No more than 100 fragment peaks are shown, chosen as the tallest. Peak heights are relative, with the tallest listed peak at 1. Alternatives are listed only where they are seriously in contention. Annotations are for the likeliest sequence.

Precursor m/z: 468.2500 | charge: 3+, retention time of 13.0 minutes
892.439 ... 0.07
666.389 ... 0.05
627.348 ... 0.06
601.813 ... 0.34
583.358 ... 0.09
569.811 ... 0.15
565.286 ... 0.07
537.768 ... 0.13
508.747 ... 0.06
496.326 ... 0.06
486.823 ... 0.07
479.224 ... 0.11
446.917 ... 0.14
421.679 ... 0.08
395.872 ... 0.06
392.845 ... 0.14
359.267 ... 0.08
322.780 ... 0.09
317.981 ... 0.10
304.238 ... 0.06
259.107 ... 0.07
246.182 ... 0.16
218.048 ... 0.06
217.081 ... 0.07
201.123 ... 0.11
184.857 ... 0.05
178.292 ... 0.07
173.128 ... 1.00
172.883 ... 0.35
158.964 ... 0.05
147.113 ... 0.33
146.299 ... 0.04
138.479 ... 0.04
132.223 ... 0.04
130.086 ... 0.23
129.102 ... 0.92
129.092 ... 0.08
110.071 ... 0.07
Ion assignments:
147.113: y1+ +K
246.182: y2+ +V
359.267: y3+ +L
496.326: y4+ +H
583.358: y5+ +S
537.768: y9++
601.813: y10++ +K
201.123: b2+ +SL
129.102: y1-H2O+
130.086: y1-NH3+
173.128: a2+
446.917: p-CH4SO+++
217.081: internal SE
110.071: immonium H
Leading candidate: SLKSEQM(ox)SHLVK [99%]
Modified residues: oxidation on M7
Monoisotopic mass: 1401.7286 Da
Error: -0.3 ppm
Backbone bonds with an ion: 7 of 11
Order not shown by the fragments: S1-L2, S4-M7

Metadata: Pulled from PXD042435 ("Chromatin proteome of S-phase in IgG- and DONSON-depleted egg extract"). Organism(s): Xenopus laevis. Sample conditions: material: egg extract replicating chromatin; fraction: band 06. For digestion, trypsin was used. The spectra were recorded on Orbitrap Fusion Lumos.